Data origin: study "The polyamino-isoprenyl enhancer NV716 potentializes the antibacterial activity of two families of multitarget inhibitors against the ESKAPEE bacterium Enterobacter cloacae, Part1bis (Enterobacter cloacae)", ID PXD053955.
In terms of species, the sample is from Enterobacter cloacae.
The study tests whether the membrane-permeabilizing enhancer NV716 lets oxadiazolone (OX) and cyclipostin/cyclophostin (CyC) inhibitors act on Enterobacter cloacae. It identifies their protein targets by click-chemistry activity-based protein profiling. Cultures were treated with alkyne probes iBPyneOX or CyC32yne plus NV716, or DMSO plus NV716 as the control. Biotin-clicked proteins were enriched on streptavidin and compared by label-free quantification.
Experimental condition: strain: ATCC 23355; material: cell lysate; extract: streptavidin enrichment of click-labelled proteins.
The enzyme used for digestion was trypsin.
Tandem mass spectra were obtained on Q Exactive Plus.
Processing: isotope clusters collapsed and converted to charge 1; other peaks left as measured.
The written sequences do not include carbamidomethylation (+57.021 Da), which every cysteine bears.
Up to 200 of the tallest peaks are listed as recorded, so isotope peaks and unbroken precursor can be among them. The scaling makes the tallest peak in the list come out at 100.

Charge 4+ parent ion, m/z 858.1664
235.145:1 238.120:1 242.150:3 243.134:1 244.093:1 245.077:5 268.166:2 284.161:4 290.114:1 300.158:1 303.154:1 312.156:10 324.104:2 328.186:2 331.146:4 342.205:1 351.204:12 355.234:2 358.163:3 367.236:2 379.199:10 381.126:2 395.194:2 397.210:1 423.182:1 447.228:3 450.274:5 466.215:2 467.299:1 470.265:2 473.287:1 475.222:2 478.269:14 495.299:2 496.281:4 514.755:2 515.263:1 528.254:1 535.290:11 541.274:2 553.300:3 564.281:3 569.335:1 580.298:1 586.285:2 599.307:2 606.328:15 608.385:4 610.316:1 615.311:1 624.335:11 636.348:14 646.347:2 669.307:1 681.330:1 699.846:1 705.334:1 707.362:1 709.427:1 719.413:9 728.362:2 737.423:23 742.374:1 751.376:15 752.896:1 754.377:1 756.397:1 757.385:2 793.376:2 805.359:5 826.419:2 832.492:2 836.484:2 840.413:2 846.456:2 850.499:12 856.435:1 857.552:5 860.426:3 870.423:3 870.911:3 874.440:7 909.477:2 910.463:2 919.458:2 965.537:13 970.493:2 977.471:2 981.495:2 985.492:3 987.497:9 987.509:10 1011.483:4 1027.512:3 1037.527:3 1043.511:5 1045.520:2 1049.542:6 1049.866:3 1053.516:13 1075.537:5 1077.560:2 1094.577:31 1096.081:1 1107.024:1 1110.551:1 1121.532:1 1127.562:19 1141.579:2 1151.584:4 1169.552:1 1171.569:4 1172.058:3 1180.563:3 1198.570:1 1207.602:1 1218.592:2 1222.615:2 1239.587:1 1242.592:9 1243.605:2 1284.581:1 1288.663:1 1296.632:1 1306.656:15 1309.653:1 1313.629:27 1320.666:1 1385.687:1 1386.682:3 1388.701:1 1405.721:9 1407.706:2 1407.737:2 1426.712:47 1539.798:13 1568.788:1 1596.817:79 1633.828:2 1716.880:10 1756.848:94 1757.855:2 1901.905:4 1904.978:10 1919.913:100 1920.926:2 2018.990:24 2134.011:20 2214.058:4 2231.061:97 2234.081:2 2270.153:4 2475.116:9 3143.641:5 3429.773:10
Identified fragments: no ion series assigned
What it could be: none found
Observed mass: 3428.636 Da